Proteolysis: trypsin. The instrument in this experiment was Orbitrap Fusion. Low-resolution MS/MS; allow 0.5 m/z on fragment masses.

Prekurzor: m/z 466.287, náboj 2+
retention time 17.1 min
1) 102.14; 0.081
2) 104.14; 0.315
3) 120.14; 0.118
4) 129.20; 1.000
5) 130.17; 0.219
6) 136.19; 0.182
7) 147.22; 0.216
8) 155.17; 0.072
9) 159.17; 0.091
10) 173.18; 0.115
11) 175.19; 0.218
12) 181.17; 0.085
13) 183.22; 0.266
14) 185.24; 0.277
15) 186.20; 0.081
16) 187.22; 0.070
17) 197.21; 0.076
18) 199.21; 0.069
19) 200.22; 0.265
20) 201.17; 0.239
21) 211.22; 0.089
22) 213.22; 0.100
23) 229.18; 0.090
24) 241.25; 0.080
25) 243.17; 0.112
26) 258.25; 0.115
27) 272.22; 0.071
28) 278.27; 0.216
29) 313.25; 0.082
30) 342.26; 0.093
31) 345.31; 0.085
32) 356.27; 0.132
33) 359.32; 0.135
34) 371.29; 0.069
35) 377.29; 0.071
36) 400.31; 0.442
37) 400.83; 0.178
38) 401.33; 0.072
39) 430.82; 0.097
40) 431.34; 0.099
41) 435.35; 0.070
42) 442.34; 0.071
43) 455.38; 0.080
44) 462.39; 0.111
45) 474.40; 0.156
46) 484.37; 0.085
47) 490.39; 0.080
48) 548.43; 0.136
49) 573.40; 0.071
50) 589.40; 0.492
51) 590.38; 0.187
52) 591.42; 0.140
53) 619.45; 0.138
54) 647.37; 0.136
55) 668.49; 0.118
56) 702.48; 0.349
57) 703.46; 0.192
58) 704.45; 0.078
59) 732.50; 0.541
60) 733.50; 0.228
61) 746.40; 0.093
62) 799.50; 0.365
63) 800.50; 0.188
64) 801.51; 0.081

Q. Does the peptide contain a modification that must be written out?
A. Nope.

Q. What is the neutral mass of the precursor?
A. 930.559 Da, i.e. (m/z − 1.00728) × 2.

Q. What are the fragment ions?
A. 104.14 = M immonium; 129.20 = y1-H2O; 147.22 = y1; 183.22 = b2-NH3; 200.22 = b2; 278.27 = y2; 313.25 = b3; 359.32 = y3-H2O; 377.29 = y3; 430.82 = y7^2; 442.34 = b4; 490.39 = y4; 619.45 = y5; 732.50 = y6; 733.50 = y6 iso1

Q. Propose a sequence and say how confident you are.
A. AKLELVMK (99%)